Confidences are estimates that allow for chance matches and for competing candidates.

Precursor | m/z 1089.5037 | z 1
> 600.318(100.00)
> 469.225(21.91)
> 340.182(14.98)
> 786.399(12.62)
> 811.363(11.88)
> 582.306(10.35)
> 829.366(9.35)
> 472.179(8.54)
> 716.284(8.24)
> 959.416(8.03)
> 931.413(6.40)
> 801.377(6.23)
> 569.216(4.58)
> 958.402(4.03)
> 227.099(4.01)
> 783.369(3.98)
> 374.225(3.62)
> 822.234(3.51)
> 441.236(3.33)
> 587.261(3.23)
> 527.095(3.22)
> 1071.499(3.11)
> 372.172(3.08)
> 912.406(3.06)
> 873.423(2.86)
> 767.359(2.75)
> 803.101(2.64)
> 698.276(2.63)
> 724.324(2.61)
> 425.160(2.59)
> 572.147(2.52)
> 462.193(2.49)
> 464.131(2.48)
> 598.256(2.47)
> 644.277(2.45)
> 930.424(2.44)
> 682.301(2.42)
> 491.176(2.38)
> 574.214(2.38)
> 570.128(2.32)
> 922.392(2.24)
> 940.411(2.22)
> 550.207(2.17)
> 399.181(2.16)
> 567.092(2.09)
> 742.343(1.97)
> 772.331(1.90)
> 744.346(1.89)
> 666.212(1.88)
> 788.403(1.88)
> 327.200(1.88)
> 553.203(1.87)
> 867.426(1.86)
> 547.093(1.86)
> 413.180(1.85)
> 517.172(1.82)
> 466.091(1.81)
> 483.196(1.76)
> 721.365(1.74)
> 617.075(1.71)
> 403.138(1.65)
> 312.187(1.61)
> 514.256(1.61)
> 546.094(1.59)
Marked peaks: [(374.225, "y3 +LEL"), (600.318, "y5 +PE"), (786.399, "y6 +W"), (873.423, "y7 +S"), (716.284, "b6"), (829.366, "b7 +L"), (958.402, "b8 +E"), (582.306, "y5-H2O"), (472.179, "b4-H2O"), (698.276, "b6-H2O"), (811.363, "b7-H2O"), (940.411, "b8-H2O"), (801.377, "a7"), (930.424, "a8"), (1071.499, "precursor-H2O"), (227.099, "internal-PE"), (340.182, "internal-PEL"), (372.172, "internal-ELE"), (413.180, "internal-WPE"), (469.225, "internal-PELE")]
Suggested sequence: SESWPELEL, probability 99%
Precursor mass error: -5.7 ppm
Matched intensity: 67%
Order taken from the database: S1-E2, P5-E6

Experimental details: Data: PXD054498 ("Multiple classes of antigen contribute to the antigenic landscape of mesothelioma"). The sample under study is from Homo sapiens. Experimental condition: material: pleural effusion cells; clinical group: epithelioid malignant pleural mesothelioma; extract: HLA class I peptides (W6/32 immunoprecipitation). Take into account that no protease digestion was applied to these peptides. MS used: Bruker Daltonics timsTOF series.